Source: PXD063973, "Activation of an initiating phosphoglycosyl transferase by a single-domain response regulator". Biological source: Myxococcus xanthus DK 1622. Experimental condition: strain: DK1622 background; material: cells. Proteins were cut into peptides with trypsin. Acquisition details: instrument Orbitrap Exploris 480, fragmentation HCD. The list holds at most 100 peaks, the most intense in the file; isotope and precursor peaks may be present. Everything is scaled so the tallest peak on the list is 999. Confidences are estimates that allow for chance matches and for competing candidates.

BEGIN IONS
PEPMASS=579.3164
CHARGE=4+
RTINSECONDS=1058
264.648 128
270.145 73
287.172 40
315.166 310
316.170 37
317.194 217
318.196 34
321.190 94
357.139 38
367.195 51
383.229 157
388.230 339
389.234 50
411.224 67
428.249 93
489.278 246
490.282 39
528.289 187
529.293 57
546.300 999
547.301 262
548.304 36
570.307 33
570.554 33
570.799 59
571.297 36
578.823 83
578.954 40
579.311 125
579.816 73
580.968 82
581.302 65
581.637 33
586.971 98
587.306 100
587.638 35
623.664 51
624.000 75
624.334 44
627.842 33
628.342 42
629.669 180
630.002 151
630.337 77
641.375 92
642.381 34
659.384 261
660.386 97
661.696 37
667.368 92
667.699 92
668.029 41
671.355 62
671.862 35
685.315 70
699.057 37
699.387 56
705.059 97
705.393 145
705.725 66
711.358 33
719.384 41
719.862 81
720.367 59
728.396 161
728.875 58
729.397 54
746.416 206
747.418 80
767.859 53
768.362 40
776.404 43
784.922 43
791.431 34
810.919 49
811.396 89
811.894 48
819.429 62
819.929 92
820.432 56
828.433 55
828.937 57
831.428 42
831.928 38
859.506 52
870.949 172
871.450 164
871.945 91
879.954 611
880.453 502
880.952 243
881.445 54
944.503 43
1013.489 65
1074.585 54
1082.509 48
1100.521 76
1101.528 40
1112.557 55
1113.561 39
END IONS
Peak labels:
* 264.648 = y6-H2O++
* 287.172 = a3
* 315.166 = b3
* 316.170 = b3 13C
* 317.194 = y3
* 318.196 = y3 13C
* 321.190 = y7-H2O++
* 357.139 = internal PGSD
* 388.230 = y4
* 389.234 = y4 13C
* 411.224 = b4-NH3
* 428.249 = b4
* 489.278 = y5
* 490.282 = y5 13C
* 528.289 = y6-H2O
* 529.293 = y6-H2O 13C
* 546.300 = y6
* 547.301 = y6 13C
* 548.304 = y6 13C2
* 579.311 = precursor++++
* 586.971 = y18+++
* 587.306 = y18+++ 13C
* 587.638 = y18+++ 13C2
* 629.669 = y19+++
* 630.002 = y19+++ 13C
* 630.337 = y19+++ 13C2
* 641.375 = y7-H2O
* 642.381 = y7-H2O 13C
* 659.384 = y7
* 660.386 = y7 13C
* 667.368 = y20+++
* 667.699 = y20+++ 13C
* 668.029 = y20+++ 13C2
* 705.059 = y21+++
* 705.393 = y21+++ 13C
* 705.725 = y21+++ 13C2
* 719.862 = b14-NH3++
* 720.367 = b14-NH3++ 13C
* 746.416 = y8
* 747.418 = y8 13C
* 776.404 = b15-NH3++
* 784.922 = b15++
* 819.429 = b16-H2O++
* 819.929 = b16-H2O++ 13C
* 820.432 = b16-H2O++ 13C2
* 828.433 = b16++
* 828.937 = b16++ 13C
* 831.428 = y17++
* 831.928 = y17++ 13C
* 859.506 = y9
* 870.949 = y18-H2O++
* 871.450 = y18-H2O++ 13C
* 871.945 = y18-H2O++ 13C2
* 879.954 = y18++
* 880.453 = y18++ 13C
* 880.952 = y18++ 13C2
* 1074.585 = y11
* 1112.557 = b11
* 1113.561 = b11 13C
Assignment: SNIIKPGSDAEKSQLSLGTAAAR
Match confidence: confident
Molecular formula: C97H168N30O35 | Monoisotopic mass: 2313.2288 Da | Precursor mass error: +3.3 ppm | Matched intensity: 77% | Backbone bonds with an ion: 14 of 22 | Protein: Cyclic nucleotide-binding domain protein (MXAN_6248, Q1CYZ6) | Protein's organism: Myxococcus xanthus | Observed mass: 2313.236 Da | Residues the ladder does not order: S1-N2, G7-E11, S13-Q14, A21-R23